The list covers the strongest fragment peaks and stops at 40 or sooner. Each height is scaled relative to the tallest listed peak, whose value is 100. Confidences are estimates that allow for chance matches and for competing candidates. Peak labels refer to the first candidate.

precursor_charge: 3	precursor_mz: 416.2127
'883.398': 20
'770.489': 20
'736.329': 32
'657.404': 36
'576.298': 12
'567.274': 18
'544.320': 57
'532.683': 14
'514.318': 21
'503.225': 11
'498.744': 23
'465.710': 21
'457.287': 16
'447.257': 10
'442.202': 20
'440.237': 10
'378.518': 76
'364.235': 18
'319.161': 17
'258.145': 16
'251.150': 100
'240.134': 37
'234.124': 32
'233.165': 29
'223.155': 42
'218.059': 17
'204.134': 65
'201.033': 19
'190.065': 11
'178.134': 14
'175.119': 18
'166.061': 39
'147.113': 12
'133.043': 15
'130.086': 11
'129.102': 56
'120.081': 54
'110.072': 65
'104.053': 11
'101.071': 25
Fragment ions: 147.113: y_1 +K; 204.134: y_2 +G; 319.161: y_3 +D; 447.257: y_4 +K; 576.298: y_5 +E; 736.329: y_6 +C(+57.02); 883.398: y_7 +F; 442.202: y_7²⁺; 498.744: y_8²⁺ +L; 567.274: y_9²⁺ +H; 378.518: y_9³⁺; 251.150: b_2 +LH; 364.235: b_3 +L; 129.102: y_1-H2O; 130.086: y_1-NH3; 223.155: a_2; 240.134: internal-EK-H2O; 258.145: internal-EK; 110.072: Imm-H; 120.081: Imm-F; 133.043: Imm-C(cam)
Best candidate: LHLFC(+57.02)EKDGK, 99%
Chemical formula: C55H87N15O16S; Theoretical neutral mass: 1245.6176 Da; Error: -1.1 ppm; Explained intensity: 63%; Backbone bonds with an ion: 9 of 9; Source protein: E3 ubiquitin-protein ligase TRIM21 (TRIM21, P19474); Measured neutral mass: 1245.616 Da; Stretches of unproven order: none

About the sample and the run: Sample species: Homo sapiens. The sample: strain: HEK293T; medium: DMEM with 10% fetal calf serum and 2 mM glutamine; method: Q Exactive, HCD, label-free. The digestion used trypsin. Dissociation method: HCD.